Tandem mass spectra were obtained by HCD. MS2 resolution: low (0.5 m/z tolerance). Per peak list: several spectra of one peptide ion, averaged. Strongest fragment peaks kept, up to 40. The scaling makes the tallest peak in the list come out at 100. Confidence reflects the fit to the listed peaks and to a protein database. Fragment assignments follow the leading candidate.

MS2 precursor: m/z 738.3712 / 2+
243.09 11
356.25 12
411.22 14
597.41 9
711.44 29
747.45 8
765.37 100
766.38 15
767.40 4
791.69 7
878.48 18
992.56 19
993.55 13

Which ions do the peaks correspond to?
411.22 [y3+ +TYK] | 597.41 [y4+ +W] | 765.37 [y6+ +PA] | 878.48 [y7+ +I] | 992.56 [y8+ +N] | 356.25 [b3+ +Q(pyro)LM] | 711.44 [b6+ +QNI] | 747.45 [y6-H2O+] | 766.38 [y6+ isotope] | 993.55 [y8+ isotope]

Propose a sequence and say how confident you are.
Q(pyro)LMQNIPAWTYK - very high

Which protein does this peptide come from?
Putrescine export system ATP-binding protein SapD (sapD, P0AAH4), residues 111 to 122.

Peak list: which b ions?
b3 and b6.

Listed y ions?
y3, y4, y6, y7 and y8.